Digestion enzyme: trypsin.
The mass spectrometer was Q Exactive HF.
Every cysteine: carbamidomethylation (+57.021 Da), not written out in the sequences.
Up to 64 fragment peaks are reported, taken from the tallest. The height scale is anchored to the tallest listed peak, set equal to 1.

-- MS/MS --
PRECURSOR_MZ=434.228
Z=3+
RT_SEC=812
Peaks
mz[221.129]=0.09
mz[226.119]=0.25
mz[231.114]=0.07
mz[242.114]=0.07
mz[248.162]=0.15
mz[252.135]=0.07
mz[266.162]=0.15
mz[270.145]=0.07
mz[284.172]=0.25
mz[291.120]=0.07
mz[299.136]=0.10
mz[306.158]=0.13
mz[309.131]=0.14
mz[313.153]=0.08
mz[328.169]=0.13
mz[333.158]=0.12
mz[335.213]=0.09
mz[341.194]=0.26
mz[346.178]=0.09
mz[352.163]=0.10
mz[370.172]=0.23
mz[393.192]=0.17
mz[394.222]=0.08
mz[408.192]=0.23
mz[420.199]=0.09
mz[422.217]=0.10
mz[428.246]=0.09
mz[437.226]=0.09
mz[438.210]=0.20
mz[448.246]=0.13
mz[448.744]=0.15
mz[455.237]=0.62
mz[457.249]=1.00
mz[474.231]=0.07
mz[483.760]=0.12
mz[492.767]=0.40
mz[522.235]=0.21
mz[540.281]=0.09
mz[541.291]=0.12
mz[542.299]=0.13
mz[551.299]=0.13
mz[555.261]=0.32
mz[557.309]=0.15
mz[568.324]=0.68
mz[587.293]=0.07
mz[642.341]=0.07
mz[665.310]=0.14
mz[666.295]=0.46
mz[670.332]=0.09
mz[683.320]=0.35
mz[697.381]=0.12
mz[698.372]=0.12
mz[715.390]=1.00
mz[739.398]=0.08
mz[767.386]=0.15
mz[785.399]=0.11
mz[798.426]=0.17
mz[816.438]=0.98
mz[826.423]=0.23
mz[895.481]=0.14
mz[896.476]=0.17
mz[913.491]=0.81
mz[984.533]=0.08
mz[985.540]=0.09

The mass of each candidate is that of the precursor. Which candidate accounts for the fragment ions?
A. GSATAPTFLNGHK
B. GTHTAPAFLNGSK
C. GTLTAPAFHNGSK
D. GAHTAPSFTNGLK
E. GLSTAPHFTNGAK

A, peptide GSATAPTFLNGHK. Matched b and y ions by option: 10 for A, 1 for B, 2 for C, 1 for D and 0 for E.

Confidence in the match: 99%
Annotation:
- y2+, 284.172
- y3+, 341.194
- y4+, 455.237
- y5+, 568.324
- y6+, 715.390
- y7+, 816.438
- y8+, 913.491
- y8++, 457.249
- y9+, 984.533
- y9++, 492.767
- y2-H2O+, 266.162
- y4-H2O+, 437.226
- y4-NH3+, 438.210
- y5-NH3+, 551.299
- y7-H2O+, 798.426
- y8-H2O+, 895.481
- y8-H2O++, 448.246
- y9-H2O++, 483.760
- b4-H2O+, 299.136
- b5-H2O+, 370.172
- TAP-H2O internal, 252.135
- TAP internal, 270.145
- NGH internal, 309.131
- PTF-H2O internal, 328.169
- PTF internal, 346.178
- LNGH internal, 422.217
- y9+ M+1, 985.540